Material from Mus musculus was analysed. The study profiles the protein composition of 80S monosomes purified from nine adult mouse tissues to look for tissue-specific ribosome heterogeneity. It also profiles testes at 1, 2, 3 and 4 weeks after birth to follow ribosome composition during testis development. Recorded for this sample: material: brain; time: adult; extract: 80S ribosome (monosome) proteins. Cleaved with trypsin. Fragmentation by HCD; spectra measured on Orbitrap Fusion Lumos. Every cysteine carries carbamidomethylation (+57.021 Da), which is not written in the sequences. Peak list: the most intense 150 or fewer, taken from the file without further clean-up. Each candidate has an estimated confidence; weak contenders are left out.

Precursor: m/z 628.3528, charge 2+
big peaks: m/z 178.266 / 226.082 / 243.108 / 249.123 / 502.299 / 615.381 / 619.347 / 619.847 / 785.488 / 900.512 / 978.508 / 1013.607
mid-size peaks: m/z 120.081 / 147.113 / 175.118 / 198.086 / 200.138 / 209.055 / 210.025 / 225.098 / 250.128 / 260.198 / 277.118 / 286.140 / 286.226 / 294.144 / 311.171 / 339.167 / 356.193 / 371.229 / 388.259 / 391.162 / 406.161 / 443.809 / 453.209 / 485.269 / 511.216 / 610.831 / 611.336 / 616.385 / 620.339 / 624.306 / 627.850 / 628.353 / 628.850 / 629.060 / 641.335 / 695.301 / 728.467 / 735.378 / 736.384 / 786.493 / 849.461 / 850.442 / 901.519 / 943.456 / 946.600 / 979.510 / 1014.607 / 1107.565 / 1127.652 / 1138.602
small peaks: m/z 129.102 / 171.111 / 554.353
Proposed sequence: QNLDGLLNQLK
Posterior probability: 0.99
Elemental formula: C54H94N16O18; Theoretical neutral mass: 1254.6932 Da; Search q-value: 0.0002; Protein match: Cytoplasmic dynein 1 heavy chain 1 (Dync1h1, Q9JHU4); Location: 1359-1369; Species: Mus musculus; Neutral mass: 1254.691 Da; Order not fixed by the main ion series: none
Peak annotations:
| m/z | ion |
|---|---|
| 129.102 | y1-18 |
| 147.113 | y1 |
| 171.111 | internal GL |
| 225.098 | b2-18 |
| 226.082 | b2-17 |
| 243.108 | b2 |
| 260.198 | y2 |
| 286.140 | internal LDG |
| 339.167 | b3-17 |
| 356.193 | b3 |
| 371.229 | y3-17 |
| 388.259 | y3 |
| 453.209 | b4-18 |
| 485.269 | y4-17 |
| 502.299 | y4 |
| 511.216 | b5-17 |
| 615.381 | y5 |
| 616.385 | y5 isotope |
| 619.347 | parent-18^2 |
| 619.847 | parent-18^2 isotope |
| 624.306 | b6-17 |
| 628.353 | parent^2 |
| 628.850 | parent^2 isotope |
| 641.335 | b6 |
| 728.467 | y6 |
| 736.384 | b7-18 |
| 785.488 | y7 |
| 786.493 | y7 isotope |
| 850.442 | b8-18 |
| 900.512 | y8 |
| 901.519 | y8 isotope |
| 978.508 | b9-18 |
| 979.510 | b9-18 isotope |
| 1013.607 | y9 |
| 1014.607 | y9 isotope |
| 1127.652 | y10 |